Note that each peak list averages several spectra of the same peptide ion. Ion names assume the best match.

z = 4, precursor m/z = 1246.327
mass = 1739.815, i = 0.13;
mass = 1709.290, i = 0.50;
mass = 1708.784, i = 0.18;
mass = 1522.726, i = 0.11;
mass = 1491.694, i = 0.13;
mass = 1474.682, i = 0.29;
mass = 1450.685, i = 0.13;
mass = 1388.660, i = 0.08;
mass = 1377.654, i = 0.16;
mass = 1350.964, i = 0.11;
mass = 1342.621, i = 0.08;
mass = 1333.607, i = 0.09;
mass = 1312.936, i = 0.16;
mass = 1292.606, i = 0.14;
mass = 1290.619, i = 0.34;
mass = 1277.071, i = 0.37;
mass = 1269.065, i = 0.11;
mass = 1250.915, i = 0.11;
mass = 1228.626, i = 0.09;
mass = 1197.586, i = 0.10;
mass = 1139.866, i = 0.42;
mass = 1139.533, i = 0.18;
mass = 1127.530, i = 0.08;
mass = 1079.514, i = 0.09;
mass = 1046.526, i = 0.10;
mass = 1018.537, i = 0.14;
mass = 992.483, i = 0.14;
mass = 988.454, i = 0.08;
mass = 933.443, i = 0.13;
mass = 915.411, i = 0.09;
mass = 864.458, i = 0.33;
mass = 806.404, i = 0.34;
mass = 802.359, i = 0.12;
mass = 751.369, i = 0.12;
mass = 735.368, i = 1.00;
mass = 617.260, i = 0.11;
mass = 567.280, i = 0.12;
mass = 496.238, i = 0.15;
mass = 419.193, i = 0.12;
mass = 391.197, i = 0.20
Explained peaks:
- 735.368: y7
- 1709.290: y32^2
- 1139.866: y32^3
- 1277.071: y23^2
- 806.404: y8
- 1290.619: y12
- 1474.682: y14-NH3
- 391.197: a4
- 1312.936: y36^3
- 1377.654: y13
- 496.238: y4
- 992.483: y9
- 1018.537: a10
- 1739.815: y16
- 1491.694: y14
- 933.443: b9
- 1450.685: b13
- 567.280: y5
- 802.359: b8-H2O
- 419.193: b4
- 617.260: b6-NH3
- 1250.915: y35^3
- 1046.526: b10
- 1079.514: y10
- 915.411: b9-H2O
- 1333.607: y24^2
- 1127.530: y20^2
Sequence: GFDVNTGELLWAFDPGAKDPN[Deamidated]AIPSDEHTFTFNSPNSWAPAAYDAK (very likely)
Mods: deamidation on N21
Calculated monoisotopic mass: 4981.2784 Da
Share of listed intensity explained: 77%
Cleavages seen: 19 of 45
Protein: Quinoprotein glucose dehydrogenase (gcd, P15877)
Position in protein: 367-412

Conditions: Source organism: Escherichia coli. Fragmented by HCD.